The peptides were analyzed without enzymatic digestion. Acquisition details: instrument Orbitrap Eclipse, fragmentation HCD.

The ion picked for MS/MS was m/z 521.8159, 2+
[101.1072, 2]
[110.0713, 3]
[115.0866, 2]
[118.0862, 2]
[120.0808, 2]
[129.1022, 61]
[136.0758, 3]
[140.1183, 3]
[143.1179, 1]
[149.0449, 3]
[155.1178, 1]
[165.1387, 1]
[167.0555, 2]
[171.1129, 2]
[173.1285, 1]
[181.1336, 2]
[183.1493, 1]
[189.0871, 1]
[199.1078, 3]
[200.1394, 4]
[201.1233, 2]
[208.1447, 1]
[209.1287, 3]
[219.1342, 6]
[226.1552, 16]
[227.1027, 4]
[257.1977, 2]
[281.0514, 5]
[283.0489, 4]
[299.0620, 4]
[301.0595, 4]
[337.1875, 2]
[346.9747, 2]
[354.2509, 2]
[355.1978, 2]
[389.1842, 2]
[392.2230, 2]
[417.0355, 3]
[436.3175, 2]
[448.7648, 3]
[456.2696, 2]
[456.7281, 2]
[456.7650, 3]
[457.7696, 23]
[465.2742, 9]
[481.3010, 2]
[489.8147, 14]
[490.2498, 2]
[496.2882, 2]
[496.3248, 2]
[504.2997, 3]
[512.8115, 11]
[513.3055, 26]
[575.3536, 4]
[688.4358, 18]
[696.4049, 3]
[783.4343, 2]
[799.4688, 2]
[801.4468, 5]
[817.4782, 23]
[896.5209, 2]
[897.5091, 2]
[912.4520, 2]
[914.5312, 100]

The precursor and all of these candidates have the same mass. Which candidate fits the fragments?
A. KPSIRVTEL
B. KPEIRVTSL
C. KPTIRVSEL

Answer: B
Totals of matched b and y ions: 5 for A, 9 for B and 5 for C.

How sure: confident
Peak assignments: 101.1072 (a1), 189.0871 (internal-TS), 199.1078 (internal-PE-CO), 201.1233 (y2-H2O), 208.1447 (b2-H2O), 209.1287 (b2-NH3), 219.1342 (y2), 226.1552 (b2), 227.1027 (internal-PE), 337.1875 (b3-H2O), 355.1978 (b3), 448.7648 (y8-H2O²⁺), 456.2696 (b8²⁺), 457.7696 (y8²⁺), 496.2882 (internal-PEIR), 512.8115 (prec-H2O²⁺), 513.3055 (prec-NH3²⁺), 575.3536 (y5), 688.4358 (y6), 696.4049 (internal-PEIRVT), 799.4688 (y7-H2O), 817.4782 (y7), 896.5209 (y8-H2O), 897.5091 (y8-NH3), 914.5312 (y8)